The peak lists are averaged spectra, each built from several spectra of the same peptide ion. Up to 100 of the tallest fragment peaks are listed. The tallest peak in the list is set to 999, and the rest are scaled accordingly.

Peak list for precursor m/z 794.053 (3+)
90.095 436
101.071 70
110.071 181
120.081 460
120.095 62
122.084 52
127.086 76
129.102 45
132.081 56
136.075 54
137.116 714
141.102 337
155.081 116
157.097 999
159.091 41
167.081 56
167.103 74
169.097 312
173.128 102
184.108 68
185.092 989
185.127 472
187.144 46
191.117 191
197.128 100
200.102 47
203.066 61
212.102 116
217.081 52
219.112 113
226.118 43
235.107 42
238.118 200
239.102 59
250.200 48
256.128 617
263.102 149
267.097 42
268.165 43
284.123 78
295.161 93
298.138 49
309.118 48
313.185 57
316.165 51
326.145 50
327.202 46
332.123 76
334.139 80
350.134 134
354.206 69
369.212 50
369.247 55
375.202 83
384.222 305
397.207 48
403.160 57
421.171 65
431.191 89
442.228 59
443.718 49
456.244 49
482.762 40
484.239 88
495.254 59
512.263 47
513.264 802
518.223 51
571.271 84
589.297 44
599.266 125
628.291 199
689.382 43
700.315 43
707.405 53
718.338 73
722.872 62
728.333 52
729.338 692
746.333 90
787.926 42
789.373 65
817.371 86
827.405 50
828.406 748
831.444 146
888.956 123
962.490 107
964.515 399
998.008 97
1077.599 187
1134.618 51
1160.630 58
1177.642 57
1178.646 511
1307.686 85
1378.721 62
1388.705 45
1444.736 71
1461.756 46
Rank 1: SPAFDSIM[Carbamidomethyl]AETLK[Carbamidomethyl]VTDEAQR[Carbamidomethyl]
Probability: 0.25
Other possibilities: SPAFDSIM[Carbamidomethyl]AETLKVTDE[Carbamidomethyl]AQR[Carbamidomethyl] (0.10); SPAFDSIMAETLK[Carbamidomethyl]VTDE[Carbamidomethyl]AQR[Carbamidomethyl] (0.05); another sequence or form (0.60)
Annotation for the first candidate: 101.071 is Q immonium, 120.081 is F immonium, 157.097 is a2, 167.081 is b2-H2O, 185.092 is b2, 238.118 is b3-H2O, 256.128 is b3, 316.165 is internal-PAF, 332.123 is internal-FDS-H2O, 334.139 is internal-AFD, 350.134 is internal-FDS, 421.171 is internal-AFDS, 431.191 is internal-PAFD, 518.223 is b5, 700.315 is b7-H2O, 718.338 is b7, 729.338 is y12-NH3 2+

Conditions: The sample was prepared from Escherichia coli. Precursors were fragmented using HCD.